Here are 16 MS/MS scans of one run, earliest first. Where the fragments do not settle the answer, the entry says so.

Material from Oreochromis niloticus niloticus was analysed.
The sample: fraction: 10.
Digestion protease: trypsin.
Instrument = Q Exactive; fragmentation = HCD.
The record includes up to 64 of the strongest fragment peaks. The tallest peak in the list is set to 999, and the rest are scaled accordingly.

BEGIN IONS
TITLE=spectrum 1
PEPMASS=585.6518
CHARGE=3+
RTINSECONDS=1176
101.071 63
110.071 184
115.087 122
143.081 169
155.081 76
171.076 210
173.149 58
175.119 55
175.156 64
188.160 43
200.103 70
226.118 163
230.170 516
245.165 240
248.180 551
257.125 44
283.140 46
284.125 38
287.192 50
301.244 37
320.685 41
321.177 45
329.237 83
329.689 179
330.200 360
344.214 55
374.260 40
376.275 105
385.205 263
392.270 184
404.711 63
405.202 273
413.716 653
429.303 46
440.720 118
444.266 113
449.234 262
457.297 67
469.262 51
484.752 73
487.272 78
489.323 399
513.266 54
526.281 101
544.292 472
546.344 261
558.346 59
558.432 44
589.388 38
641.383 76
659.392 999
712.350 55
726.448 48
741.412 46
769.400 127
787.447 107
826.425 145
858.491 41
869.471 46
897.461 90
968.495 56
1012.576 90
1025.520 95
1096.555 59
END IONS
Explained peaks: 376.275 = y1 +K(+229.16), 489.323 = y2 +P(+15.99), 245.165 = y2++, 546.344 = y3 +G, 659.392 = y4 +P(+15.99), 330.200 = y4++, 787.447 = y6 +GA, 858.491 = y7 +A, 287.192 = b1 +(+229.16)-G, 487.272 = b3 +P(+15.99)S, 544.292 = b4 +G, 769.400 = b6 +PQ, 826.425 = b7 +G, 897.461 = b8 +A, 968.495 = b9 +A, 1025.520 = b10 +G, 1096.555 = b11 +A, 641.383 = y4-H2O, 469.262 = b3-H2O, 526.281 = b4-H2O, 741.412 = a6, 869.471 = a8, 115.087 = internal AA-CO, 143.081 = internal AA, 155.081 = internal GP, 171.076 = internal P(+15.99)G, 200.103 = internal GAA, 226.118 = internal PQ, 257.125 = internal QGA, 283.140 = internal GPQ, 284.125 = internal P(+15.99)GP(+15.99), 101.071 = imm. Q, 230.170 = whole tag
Top candidate: (+229.16)-GP(+15.99)SGPQGAAGAP(+15.99)GP(+15.99)K(+229.16)
Conf.: 0.75
Not ruled out: none of these (0.25)

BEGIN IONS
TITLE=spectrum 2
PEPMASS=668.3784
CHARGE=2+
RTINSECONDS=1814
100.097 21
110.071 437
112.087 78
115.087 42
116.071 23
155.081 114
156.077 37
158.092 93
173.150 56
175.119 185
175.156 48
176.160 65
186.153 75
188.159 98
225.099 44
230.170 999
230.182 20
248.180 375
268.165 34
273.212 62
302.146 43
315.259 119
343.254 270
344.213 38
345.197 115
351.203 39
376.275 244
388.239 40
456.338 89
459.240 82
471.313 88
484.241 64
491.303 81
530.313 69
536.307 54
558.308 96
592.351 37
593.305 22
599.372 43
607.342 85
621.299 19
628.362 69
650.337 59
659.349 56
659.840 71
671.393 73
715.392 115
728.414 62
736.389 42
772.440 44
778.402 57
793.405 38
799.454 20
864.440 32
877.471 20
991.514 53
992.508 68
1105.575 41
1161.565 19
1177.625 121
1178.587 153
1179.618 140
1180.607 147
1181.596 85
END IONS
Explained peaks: 376.275 = y1 +K(+229.16), 536.307 = y2 +C(+57.02), 607.342 = y3 +A, 736.389 = y4 +E, 864.440 = y5 +Q, 992.508 = y6 +Q, 343.254 = b1 +(+229.16)-L, 471.313 = b2 +Q, 599.372 = b3 +Q, 728.414 = b4 +E, 799.454 = b5 +A, 315.259 = a1, 230.170 = whole tag
Top candidate: (+229.16)-LQQEAC(+57.02)K(+229.16) with an M+1 precursor
Conf.: 0.99
Calculated monoisotopic mass: 1333.7430 Da | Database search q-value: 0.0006 | Order not fixed by the main ion series: none

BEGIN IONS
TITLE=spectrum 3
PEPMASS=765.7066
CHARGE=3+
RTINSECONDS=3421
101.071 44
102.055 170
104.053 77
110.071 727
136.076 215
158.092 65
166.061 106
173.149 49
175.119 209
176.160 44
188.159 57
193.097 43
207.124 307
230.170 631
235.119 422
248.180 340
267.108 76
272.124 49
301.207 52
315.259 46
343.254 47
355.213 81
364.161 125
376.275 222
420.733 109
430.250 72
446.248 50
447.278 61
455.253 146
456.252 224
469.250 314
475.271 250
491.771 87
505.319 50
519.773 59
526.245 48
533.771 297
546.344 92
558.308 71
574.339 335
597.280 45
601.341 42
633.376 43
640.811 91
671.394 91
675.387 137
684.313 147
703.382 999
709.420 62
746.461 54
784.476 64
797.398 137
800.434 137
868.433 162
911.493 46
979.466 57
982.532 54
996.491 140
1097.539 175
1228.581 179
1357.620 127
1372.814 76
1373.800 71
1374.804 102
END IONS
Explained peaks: 175.119 = y1 +R, 526.245 = y4 +MGY, 597.280 = y5 +A, 684.313 = y6 +S, 797.398 = y7 +I, 868.433 = y8 +A, 996.491 = y9 +Q, 1097.539 = y10 +T, 1228.581 = y11 +M, 1357.620 = y12 +E, 475.271 = b3 +(+229.16)-SGT, 574.339 = b4 +V, 703.382 = b5 +E, 800.434 = b6 +P, 469.250 = b7++ +H, 533.771 = b8++ +E, 158.092 = y1-NH3, 979.466 = y9-NH3, 640.811 = b10-H2O++, 447.278 = a3, 546.344 = a4, 675.387 = a5, 207.124 = internal PH-CO, 235.119 = internal PH, 267.108 = internal HE, 364.161 = internal EPH, 101.071 = imm. Q, 102.055 = imm. E, 104.053 = imm. M, 110.071 = imm. H, 136.076 = imm. Y, 230.170 = whole tag
Top candidate: (+229.16)-SGTVEPHEMTQAISAMGYR with an M+1 precursor
Conf.: 0.99
Calculated monoisotopic mass: 2293.1034 Da | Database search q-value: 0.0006 | Order not fixed by the main ion series: S1-T3, M16-Y18

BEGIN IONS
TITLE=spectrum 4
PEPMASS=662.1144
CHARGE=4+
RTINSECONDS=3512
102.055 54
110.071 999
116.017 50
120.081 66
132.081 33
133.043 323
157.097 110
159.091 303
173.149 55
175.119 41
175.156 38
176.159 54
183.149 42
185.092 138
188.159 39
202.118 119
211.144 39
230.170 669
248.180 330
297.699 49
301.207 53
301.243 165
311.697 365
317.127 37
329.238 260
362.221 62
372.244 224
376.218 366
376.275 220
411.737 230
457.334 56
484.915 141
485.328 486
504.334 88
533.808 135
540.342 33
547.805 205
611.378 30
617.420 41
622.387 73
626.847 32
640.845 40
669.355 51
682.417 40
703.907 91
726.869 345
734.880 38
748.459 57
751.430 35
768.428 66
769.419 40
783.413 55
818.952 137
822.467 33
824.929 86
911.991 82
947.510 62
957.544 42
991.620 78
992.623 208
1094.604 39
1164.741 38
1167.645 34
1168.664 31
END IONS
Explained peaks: 376.275 = y1 +K(+229.16), 504.334 = y2 +Q, 617.420 = y3 +L, 748.459 = y4 +M, 703.907 = y8++, 768.428 = y9++ +E, 818.952 = y10++ +T, 911.991 = y11++ +W, 947.510 = y12++ +A, 301.207 = b1 +(+229.16)-A, 372.244 = b2 +A, 485.328 = b3 +I, 622.387 = b4 +H, 311.697 = b4++, 751.430 = b5 +E, 376.218 = b5++, 822.467 = b6 +A, 411.737 = b6++, 457.334 = a3, 102.055 = imm. E, 110.071 = imm. H, 159.091 = imm. W, 230.170 = whole tag
Top candidate: (+229.16)-AAIHEAWTEGK(+229.16)EDMLQK(+229.16) with an M+1 precursor
Conf.: 0.99
Calculated monoisotopic mass: 2643.4299 Da | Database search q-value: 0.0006 | Order not fixed by the main ion series: G10-D13

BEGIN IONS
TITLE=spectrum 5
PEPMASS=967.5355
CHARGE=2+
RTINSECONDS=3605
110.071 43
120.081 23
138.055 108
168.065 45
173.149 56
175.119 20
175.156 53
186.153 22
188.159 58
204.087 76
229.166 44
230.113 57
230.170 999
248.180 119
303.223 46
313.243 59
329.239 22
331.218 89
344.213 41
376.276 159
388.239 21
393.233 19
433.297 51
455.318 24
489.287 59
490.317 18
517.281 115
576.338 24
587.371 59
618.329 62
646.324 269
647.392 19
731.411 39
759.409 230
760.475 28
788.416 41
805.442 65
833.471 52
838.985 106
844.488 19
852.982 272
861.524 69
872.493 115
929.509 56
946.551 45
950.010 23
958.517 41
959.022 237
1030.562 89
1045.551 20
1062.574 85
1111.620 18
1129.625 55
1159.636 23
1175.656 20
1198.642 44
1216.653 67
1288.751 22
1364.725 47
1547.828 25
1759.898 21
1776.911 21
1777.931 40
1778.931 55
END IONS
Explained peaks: 230.113 = y2 +PN, 587.371 = y3 +K(+229.16), 805.442 = y5 +SM, 1062.574 = y8 +GTV, 1175.656 = y9 +I, 1288.751 = y10 +I, 331.218 = b1 +(+229.16)-T, 388.239 = b2 +G, 517.281 = b3 +E, 646.324 = b4 +E, 759.409 = b5 +I, 872.493 = b6 +I, 929.509 = b7 +G, 1030.562 = b8 +T, 1129.625 = b9 +V, 1216.653 = b10 +S, 852.982 = b12++ +MK(+229.16), 788.416 = y5-NH3, 1045.551 = y8-NH3, 1111.620 = b9-H2O, 1198.642 = b10-H2O, 303.223 = a1, 489.287 = a3, 618.329 = a4, 731.411 = a5, 959.022 = precursor-NH3++, 455.318 = internal K(+229.16)P, 576.338 = internal SMK(+229.16), 230.170 = whole tag
Top candidate: (+229.16)-TGEEIIGTVSMK(+229.16)PN
Conf.: 0.99
Calculated monoisotopic mass: 1933.0596 Da | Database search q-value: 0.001 | Order not fixed by the main ion series: P13-N14

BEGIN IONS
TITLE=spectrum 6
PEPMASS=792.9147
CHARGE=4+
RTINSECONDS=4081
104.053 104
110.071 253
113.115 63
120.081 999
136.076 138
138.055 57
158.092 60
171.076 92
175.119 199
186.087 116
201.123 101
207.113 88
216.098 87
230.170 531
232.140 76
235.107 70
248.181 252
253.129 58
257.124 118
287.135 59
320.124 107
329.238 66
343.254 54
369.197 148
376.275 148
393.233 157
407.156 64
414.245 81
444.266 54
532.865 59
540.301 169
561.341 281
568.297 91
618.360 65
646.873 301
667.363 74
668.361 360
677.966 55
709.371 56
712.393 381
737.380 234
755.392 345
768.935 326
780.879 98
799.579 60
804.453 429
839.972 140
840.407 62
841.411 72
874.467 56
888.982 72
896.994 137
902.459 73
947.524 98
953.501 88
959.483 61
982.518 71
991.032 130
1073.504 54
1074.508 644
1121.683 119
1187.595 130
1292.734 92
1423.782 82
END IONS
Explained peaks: 175.119 = y1 +R, 232.140 = y2 +G, 369.197 = y3 +H, 568.297 = y5 +AQ, 667.363 = y6 +V, 1121.683 = y8 +PK(+229.16), 561.341 = y8++, 618.360 = y9++ +N, 1292.734 = y10 +G, 646.873 = y10++, 1423.782 = y11 +M, 712.393 = y11++, 768.935 = y12++ +I, 804.453 = y13++ +A, 839.972 = y14++ +A, 896.994 = y15++ +N, 947.524 = y16++ +T, 991.032 = y17++ +S, 393.233 = b1 +(+229.16)-Y, 540.301 = b2 +F, 668.361 = b3 +Q, 755.392 = b4 +S, 902.459 = b5 +F, 959.483 = b6 +G, 1074.508 = b7 +D, 1187.595 = b8 +L, 158.092 = y1-NH3, 982.518 = y17-NH3++, 737.380 = b4-H2O, 874.467 = a5, 186.087 = internal NA, 201.123 = internal LS, 207.113 = internal SF-CO, 216.098 = internal QS, 235.107 = internal SF, 257.124 = internal NAA, 287.135 = internal TNA, 320.124 = internal FGD, 407.156 = internal SFGD, 104.053 = imm. M, 110.071 = imm. H, 120.081 = imm. F, 136.076 = imm. Y, 230.170 = whole tag
Top candidate: (+229.16)-YFQSFGDLSTNAAIMGNPK(+229.16)VAQHGR with an M+1 precursor
Conf.: 0.99
Calculated monoisotopic mass: 3166.6388 Da | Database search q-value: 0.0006 | Order not fixed by the main ion series: P18-K19, A21-Q22

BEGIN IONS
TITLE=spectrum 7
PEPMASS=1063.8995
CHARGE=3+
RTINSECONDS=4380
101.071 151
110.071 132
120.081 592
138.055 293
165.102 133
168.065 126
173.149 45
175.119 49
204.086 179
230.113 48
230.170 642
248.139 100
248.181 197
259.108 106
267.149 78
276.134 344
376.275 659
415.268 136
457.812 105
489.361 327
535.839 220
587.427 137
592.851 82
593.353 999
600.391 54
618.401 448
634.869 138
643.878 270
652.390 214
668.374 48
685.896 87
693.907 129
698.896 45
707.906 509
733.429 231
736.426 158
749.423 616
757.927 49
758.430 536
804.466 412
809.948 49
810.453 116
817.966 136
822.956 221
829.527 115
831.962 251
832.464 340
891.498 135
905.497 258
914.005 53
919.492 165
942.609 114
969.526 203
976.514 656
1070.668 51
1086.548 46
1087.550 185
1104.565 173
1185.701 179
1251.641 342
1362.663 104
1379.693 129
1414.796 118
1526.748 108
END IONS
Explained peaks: 376.275 = y1 +K(+229.16), 489.361 = y2 +L, 618.401 = y3 +E, 733.429 = y4 +D, 804.466 = y5 +A, 919.492 = y6 +D, 976.514 = y7 +G, 1104.565 = y8 +Q, 1251.641 = y9 +F, 1379.693 = y10 +Q, 587.427 = b1 +(+229.16)-K(+229.16), 829.527 = b3 +QN, 415.268 = b3++, 942.609 = b4 +L, 1070.668 = b5 +Q, 535.839 = b5++, 1185.701 = b6 +D, 593.353 = b6++, 643.878 = b7++ +T, 1414.796 = b8 +Q, 707.906 = b8++, 758.430 = b9++ +T, 831.962 = b10++ +F, 905.497 = b11++ +F, 969.526 = b12++ +Q, 600.391 = y3-H2O, 1087.550 = y8-NH3, 1362.663 = y10-NH3, 634.869 = b7-H2O++, 698.896 = b8-H2O++, 749.423 = b9-H2O++, 822.956 = b10-H2O++, 230.113 = internal TQ, 248.139 = internal FQ-CO, 276.134 = internal FQ, 101.071 = imm. Q, 120.081 = imm. F, 230.170 = whole tag, 832.464 = b10++ 13C
Top candidate: (+229.16)-K(+229.16)QNLQDTQTFFQFQGDADELK(+229.16) with an M+1 precursor
Conf.: 0.99
Calculated monoisotopic mass: 3187.6758 Da | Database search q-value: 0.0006 | Order not fixed by the main ion series: Q2-N3

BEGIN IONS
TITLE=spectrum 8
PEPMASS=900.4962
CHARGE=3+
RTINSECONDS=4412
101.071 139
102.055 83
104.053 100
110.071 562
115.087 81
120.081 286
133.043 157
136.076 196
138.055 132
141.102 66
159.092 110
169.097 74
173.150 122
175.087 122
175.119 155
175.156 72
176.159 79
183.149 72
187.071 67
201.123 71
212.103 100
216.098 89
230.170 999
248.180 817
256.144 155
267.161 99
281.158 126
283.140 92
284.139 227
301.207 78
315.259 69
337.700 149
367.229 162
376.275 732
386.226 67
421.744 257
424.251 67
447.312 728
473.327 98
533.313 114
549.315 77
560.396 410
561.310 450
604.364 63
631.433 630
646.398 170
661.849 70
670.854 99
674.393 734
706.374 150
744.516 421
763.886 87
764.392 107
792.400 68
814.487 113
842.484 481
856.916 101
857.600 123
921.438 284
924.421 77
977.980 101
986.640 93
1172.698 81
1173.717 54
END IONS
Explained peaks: 376.275 = y1 +K(+229.16), 447.312 = y2 +A, 560.396 = y3 +L, 631.433 = y4 +A, 744.516 = y5 +L, 857.600 = y6 +L, 986.640 = y7 +E, 1172.698 = y9 +GE, 367.229 = b1 +(+229.16)-H, 424.251 = b2 +G, 561.310 = b3 +H, 281.158 = b3++, 674.393 = b4 +L, 337.700 = b4++, 386.226 = b5++ +P, 842.484 = b6 +A, 421.744 = b6++, 670.854 = b10++, 706.374 = b11++ +A, 763.886 = b12++ +D, 792.400 = b13++ +G, 856.916 = b14++ +E, 921.438 = b15++ +E, 977.980 = b16++ +L, 661.849 = b10-H2O++, 533.313 = a3, 646.398 = a4, 814.487 = a6, 141.102 = internal PA-CO, 169.097 = internal PA, 187.071 = internal AD, 216.098 = internal SQ, 256.144 = internal PW-CO, 284.139 = internal PW, 101.071 = imm. Q, 102.055 = imm. E, 110.071 = imm. H, 159.092 = imm. W, 230.170 = whole tag, 764.392 = b12++ 13C
Top candidate: (+229.16)-HGHLPAPWSQADGEELLALAK(+229.16) with an M+1 precursor
Conf.: 0.99
Calculated monoisotopic mass: 2697.4644 Da | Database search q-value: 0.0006 | Order not fixed by the main ion series: P7-Q10

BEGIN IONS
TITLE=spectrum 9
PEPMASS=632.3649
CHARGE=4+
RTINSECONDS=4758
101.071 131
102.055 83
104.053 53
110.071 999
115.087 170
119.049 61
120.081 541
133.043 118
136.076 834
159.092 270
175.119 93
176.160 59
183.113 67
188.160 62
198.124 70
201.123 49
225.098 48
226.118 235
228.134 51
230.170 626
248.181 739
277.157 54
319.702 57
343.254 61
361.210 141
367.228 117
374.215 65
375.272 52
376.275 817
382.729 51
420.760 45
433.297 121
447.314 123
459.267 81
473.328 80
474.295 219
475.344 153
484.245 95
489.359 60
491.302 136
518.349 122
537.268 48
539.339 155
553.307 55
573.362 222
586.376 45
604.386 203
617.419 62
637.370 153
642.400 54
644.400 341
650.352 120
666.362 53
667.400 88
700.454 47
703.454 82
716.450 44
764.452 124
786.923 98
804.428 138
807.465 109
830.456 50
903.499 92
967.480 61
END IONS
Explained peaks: 376.275 = y1 +K(+229.16), 491.302 = y2 +D, 604.386 = y3 +L, 703.454 = y4 +V, 420.760 = y5++ +H, 367.228 = b1 +(+229.16)-H, 553.307 = b2 +W, 277.157 = b2++, 967.480 = b6, 484.245 = b6++, 786.923 = b11++, 586.376 = y3-H2O, 102.055 = imm. E, 110.071 = imm. H, 159.092 = imm. W, 230.170 = whole tag
Top candidate: (+229.16)-HWIEGDLLHLEIHVLDK(+229.16) with an M+1 precursor
Conf.: 0.99
Calculated monoisotopic mass: 2524.4208 Da | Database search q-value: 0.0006 | Order not fixed by the main ion series: I3-D6, L7-E11

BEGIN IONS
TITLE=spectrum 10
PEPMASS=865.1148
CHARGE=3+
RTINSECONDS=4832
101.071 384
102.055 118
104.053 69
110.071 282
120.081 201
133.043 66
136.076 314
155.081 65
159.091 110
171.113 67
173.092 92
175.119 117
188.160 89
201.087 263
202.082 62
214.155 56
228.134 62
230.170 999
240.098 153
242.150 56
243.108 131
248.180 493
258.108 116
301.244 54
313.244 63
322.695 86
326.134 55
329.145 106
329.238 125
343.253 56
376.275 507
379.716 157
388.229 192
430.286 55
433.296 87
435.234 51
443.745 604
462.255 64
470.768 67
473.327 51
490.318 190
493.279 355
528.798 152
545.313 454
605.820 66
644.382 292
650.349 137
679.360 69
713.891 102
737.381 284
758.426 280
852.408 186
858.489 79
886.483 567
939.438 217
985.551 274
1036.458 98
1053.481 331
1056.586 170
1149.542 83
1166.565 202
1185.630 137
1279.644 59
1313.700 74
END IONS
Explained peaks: 376.275 = y1 +K(+229.16), 490.318 = y2 +N, 650.349 = y3 +C(+57.02), 737.381 = y4 +S, 852.408 = y5 +D, 939.438 = y6 +S, 1053.481 = y7 +N, 1166.565 = y8 +L, 1279.644 = y9 +L, 329.238 = b1 +(+229.16)-V, 430.286 = b2 +T, 545.313 = b3 +D, 644.382 = b4 +V, 758.426 = b5 +N, 886.483 = b6 +Q, 985.551 = b7 +V, 1056.586 = b8 +A, 1185.630 = b9 +E, 1313.700 = b10 +Q, 1036.458 = y7-NH3, 1149.542 = y8-NH3, 301.244 = a1, 858.489 = a6, 171.113 = internal VA, 173.092 = internal AE-CO, 201.087 = internal AE, 202.082 = internal NS, 214.155 = internal QL-CO, 228.134 = internal QV, 240.098 = internal EQ-H2O, 242.150 = internal QL, 243.108 = internal NQ, 258.108 = internal EQ, 329.145 = internal DVN, 101.071 = imm. Q, 102.055 = imm. E, 133.043 = imm. C(cam), 230.170 = whole tag
Top candidate: (+229.16)-VTDVNQVAEQLLNSDSC(+57.02)NK(+229.16) with an M+1 precursor
Conf.: 0.99
Calculated monoisotopic mass: 2591.3267 Da | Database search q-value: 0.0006 | Order not fixed by the main ion series: none

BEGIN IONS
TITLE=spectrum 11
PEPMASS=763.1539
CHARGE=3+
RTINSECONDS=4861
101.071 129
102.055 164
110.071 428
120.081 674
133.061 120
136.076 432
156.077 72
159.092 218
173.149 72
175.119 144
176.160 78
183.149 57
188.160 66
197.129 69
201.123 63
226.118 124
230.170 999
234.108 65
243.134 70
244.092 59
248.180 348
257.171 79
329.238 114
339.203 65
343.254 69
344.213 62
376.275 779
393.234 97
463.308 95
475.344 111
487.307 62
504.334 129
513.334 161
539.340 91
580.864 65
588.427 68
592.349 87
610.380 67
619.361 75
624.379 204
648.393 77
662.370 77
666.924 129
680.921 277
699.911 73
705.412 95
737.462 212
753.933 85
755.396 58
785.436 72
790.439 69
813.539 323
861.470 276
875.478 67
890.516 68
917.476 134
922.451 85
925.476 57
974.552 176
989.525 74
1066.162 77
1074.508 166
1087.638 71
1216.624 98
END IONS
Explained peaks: 376.275 = y1 +K(+229.16), 475.344 = y2 +V, 588.427 = y3 +I, 813.539 = y5 +PQ, 344.213 = b1 +(+229.16)-N, 580.864 = b6++, 624.379 = b7++ +S, 680.921 = b8++ +I, 737.462 = b9++ +I, 339.203 = internal IPQ, 101.071 = imm. Q, 120.081 = imm. F, 230.170 = whole tag
Top candidate: (+229.16)-NVNVFK(+229.16)SIIPQIVK(+229.16) with an M+1 precursor
Conf.: 0.99
Calculated monoisotopic mass: 2285.4444 Da | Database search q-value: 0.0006 | Order not fixed by the main ion series: V2-K6, P10-Q11

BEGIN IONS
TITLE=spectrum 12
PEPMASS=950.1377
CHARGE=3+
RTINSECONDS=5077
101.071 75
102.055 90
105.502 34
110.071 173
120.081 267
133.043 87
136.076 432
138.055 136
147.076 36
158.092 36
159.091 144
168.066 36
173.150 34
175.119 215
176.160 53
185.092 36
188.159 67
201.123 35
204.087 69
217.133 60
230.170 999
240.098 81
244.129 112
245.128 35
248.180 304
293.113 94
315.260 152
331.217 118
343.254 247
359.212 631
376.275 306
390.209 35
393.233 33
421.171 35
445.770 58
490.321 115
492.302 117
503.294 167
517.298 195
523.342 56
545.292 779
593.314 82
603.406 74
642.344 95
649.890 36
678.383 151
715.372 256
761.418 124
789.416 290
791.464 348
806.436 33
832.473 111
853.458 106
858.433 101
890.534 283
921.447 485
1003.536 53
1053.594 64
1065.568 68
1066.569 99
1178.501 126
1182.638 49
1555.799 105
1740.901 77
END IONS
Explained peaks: 175.119 = y1 +R, 390.209 = y3 +TN, 503.294 = y4 +L, 715.372 = y6 +PD, 1178.501 = y10, 393.233 = b1 +(+229.16)-Y, 492.302 = b2 +V, 678.383 = b3 +W, 791.464 = b4 +L, 890.534 = b5 +V, 1053.594 = b6 +Y, 1182.638 = b7 +E, 1555.799 = b11, 158.092 = y1-NH3, 421.171 = internal YEQ, 101.071 = imm. Q, 102.055 = imm. E, 133.043 = imm. C(cam), 136.076 = imm. Y, 159.091 = imm. W, 230.170 = whole tag
Top candidate: (+229.16)-YVWLVYEQSGTLSC(+57.02)SEPDLTNR with an M+2 precursor
Conf.: 0.99
Calculated monoisotopic mass: 2845.3796 Da | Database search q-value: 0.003 | Order not fixed by the main ion series: Q8-T11, S13-E16, P17-D18, T20-N21

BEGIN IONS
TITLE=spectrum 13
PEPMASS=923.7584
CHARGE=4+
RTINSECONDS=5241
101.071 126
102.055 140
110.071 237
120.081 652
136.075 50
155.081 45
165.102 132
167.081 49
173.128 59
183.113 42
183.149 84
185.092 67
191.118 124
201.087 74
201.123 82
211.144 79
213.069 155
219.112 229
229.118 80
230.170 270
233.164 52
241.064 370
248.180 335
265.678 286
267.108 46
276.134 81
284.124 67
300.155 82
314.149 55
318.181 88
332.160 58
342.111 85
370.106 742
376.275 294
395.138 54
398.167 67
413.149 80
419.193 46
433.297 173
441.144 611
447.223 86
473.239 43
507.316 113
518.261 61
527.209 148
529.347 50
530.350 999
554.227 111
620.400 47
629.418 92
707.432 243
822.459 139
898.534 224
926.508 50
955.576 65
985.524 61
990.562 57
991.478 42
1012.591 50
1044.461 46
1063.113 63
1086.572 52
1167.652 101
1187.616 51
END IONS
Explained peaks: 376.275 = y1 +K(+229.16), 433.297 = y2 +G, 530.350 = y3 +P, 265.678 = y3++, 629.418 = y4 +V, 898.534 = y14++, 1012.591 = y16++ +DI, 1063.113 = y17++ +T, 219.112 = b2 +AF, 318.181 = b3 +V, 447.223 = b4 +E, 518.261 = b5 +A, 1044.461 = b10, 191.118 = a2, 284.124 = internal PGE, 300.155 = internal VEA, 398.167 = internal PGEN, 473.239 = internal PEVF, 527.209 = internal PGENE, 101.071 = imm. Q, 102.055 = imm. E, 120.081 = imm. F, 230.170 = whole tag
Top candidate: AFVEAPGENEPLLTVTDIPLSRPEVFIQVPGK(+229.16)
Conf.: 0.90
Calculated monoisotopic mass: 3691.0076 Da | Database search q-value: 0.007 | Order not fixed by the main ion series: A1-F2, P6-E10, P11-V15, D17-I18, P19-Q28

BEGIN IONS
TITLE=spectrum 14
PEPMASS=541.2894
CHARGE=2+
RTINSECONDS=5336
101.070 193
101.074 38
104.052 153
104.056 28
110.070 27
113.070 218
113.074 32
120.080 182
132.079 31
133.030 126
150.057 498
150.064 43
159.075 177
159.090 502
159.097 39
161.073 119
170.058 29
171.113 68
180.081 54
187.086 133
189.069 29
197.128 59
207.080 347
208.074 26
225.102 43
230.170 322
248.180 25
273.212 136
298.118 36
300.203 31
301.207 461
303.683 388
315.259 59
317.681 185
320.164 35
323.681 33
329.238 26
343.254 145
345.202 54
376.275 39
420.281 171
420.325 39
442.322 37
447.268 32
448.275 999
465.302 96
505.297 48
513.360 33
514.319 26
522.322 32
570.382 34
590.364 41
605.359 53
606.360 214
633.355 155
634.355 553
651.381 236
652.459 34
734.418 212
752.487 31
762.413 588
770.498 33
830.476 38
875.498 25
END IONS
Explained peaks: 150.057 = y1 +M, 207.080 = y2 +G, 320.164 = y3 +I, 301.207 = b1 +(+229.16)-A, 448.275 = b2 +F, 634.355 = b3 +W, 762.413 = b4 +Q, 875.498 = b5 +I, 189.069 = y2-H2O, 273.212 = a1, 420.281 = a2, 606.360 = a3, 734.418 = a4, 171.113 = internal IG, 101.070 = imm. Q, 104.052 = imm. M, 120.080 = imm. F, 159.090 = imm. W, 230.170 = whole tag
Top candidate: (+229.16)-AFWQIGM
Conf.: 0.98
Calculated monoisotopic mass: 1080.5629 Da | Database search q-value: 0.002 | Order not fixed by the main ion series: none

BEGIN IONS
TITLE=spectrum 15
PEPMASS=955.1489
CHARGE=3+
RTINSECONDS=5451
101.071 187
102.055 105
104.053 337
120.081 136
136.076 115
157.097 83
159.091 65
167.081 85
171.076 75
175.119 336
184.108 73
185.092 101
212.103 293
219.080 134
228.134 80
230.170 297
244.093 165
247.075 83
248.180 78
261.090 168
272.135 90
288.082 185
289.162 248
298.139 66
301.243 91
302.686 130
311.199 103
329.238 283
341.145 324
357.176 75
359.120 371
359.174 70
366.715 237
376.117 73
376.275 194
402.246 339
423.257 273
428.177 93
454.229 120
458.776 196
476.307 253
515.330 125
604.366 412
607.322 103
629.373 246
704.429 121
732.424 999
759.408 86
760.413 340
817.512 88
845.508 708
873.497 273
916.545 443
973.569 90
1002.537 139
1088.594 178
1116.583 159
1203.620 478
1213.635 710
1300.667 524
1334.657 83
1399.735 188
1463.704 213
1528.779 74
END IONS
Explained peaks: 175.119 = y1 +R, 289.162 = y2 +N, 402.246 = y3 +L, 515.330 = y4 +I, 629.373 = y5 +N, 760.413 = y6 +M, 873.497 = y7 +L, 1002.537 = y8 +E, 1116.583 = y9 +N, 1213.635 = y10 +P, 607.322 = y10++, 1300.667 = y11 +S, 1399.735 = y12 +V, 1528.779 = y13 +E, 329.238 = b1 +(+229.16)-V, 476.307 = b2 +F, 604.366 = b3 +Q, 732.424 = b4 +Q, 845.508 = b5 +I, 916.545 = b6 +A, 973.569 = b7 +G, 1088.594 = b8 +D, 1203.620 = b9 +D, 1334.657 = b10 +M, 1463.704 = b11 +E, 272.135 = y2-NH3, 301.243 = a1, 704.429 = a4, 817.512 = a5, 157.097 = internal SP-CO, 167.081 = internal SP-H2O, 184.108 = internal PN-CO, 185.092 = internal SP, 212.103 = internal PN, 219.080 = internal DM-CO, 228.134 = internal NI, 244.093 = internal NE, 247.075 = internal DM, 261.090 = internal ME, 288.082 = internal GDD, 341.145 = internal PNE, 357.176 = internal NEL, 359.120 = internal AGDD, 359.174 = internal LMN, 376.117 = internal DME, 428.177 = internal SPNE, 454.229 = internal PNEL, 101.071 = imm. Q, 102.055 = imm. E, 104.053 = imm. M, 120.081 = imm. F, 230.170 = whole tag
Top candidate: (+229.16)-VFQQIAGDDMEVSPNELMNILNR with an M+1 precursor
Conf.: 0.99
Calculated monoisotopic mass: 2861.4255 Da | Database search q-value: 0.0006 | Order not fixed by the main ion series: none

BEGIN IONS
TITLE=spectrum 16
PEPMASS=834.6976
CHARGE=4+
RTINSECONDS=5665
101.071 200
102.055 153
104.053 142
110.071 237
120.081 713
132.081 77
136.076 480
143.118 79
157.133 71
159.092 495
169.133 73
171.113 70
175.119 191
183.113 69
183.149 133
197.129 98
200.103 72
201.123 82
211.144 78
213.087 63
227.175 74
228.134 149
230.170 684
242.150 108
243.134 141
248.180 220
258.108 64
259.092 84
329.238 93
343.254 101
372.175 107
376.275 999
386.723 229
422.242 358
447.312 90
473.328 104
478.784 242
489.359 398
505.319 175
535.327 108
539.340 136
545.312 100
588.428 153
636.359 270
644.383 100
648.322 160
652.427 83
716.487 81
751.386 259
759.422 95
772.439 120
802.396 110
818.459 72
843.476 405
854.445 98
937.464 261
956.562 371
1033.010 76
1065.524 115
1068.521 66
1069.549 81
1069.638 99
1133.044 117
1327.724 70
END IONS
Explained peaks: 175.119 = y1 +R, 343.254 = b1 +(+229.16)-I, 644.383 = b4 +TAE, 772.439 = b5 +Q, 843.476 = b6 +A, 956.562 = b7 +L, 101.071 = imm. Q, 102.055 = imm. E, 104.053 = imm. M, 110.071 = imm. H, 159.092 = imm. W, 230.170 = whole tag
Top candidate: (+229.16)-ITAEQALK(+229.16)HPWIC(+57.02)HRSTVASMM(+15.99)HR with an M+1 precursor
Conf.: 0.40
Not ruled out: (+229.16)-ITAEQALK(+229.16)HPWIC(+57.02)HRSTVASM(+15.99)MHR with an M+1 precursor (0.30); (+229.16)-ITAEQALK(+229.16)HP(+15.99)WIC(+57.02)HRSTVASMMHR with an M+1 precursor (0.05); none of these (0.25)
Localization is not certain.